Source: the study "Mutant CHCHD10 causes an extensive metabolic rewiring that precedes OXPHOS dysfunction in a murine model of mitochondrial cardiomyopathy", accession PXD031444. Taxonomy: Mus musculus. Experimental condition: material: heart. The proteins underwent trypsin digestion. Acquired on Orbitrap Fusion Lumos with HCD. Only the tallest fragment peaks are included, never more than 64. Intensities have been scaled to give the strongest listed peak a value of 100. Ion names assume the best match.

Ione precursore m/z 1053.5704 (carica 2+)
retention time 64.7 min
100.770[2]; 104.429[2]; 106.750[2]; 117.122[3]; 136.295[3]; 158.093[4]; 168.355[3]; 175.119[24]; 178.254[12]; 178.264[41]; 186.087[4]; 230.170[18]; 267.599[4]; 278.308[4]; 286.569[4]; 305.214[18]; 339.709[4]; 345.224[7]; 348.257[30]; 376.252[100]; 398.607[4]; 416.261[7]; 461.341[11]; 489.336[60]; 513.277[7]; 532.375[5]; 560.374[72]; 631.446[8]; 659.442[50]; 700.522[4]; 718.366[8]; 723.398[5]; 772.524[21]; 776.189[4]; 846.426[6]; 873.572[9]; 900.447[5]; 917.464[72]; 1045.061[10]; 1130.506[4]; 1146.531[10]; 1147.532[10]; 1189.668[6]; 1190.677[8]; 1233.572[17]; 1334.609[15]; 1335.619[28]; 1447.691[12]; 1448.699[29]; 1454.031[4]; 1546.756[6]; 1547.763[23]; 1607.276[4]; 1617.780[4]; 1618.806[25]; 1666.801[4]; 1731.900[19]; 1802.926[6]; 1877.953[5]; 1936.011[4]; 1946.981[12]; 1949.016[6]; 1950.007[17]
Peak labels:
175.119  y1 +R
345.224  y3 +AV
416.261  y4 +A
718.366  y7 +GMN
846.426  y8 +Q
917.464  y9 +A
1146.531  y12 +GGD
1233.572  y13 +S
1334.609  y14 +T
1447.691  y15 +L
1546.756  y16 +V
376.252  b1 +(tmtpro)-A
489.336  b2 +I
560.374  b3 +A
659.442  b4 +V
772.524  b5 +L
873.572  b6 +T
1189.668  b10
158.093  y1-NH3
513.277  y5-NH3
348.257  a1
461.341  a2
532.375  a3
631.446  a4
1045.061  precursor-NH3++
186.087  int QG
305.214  cleaved tag
1147.532  y12 isotope
1190.677  b10 isotope
Putative IDs:
1) (tmtpro)-AIAVLTSGGDAQGMNAAVR	near certain
Intensity explained: 66%
Cleavages seen: 13 of 18
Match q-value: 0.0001
Species: Mus musculus
Order not fixed by the main ion series: G8-D10, G13-N15, A17-V18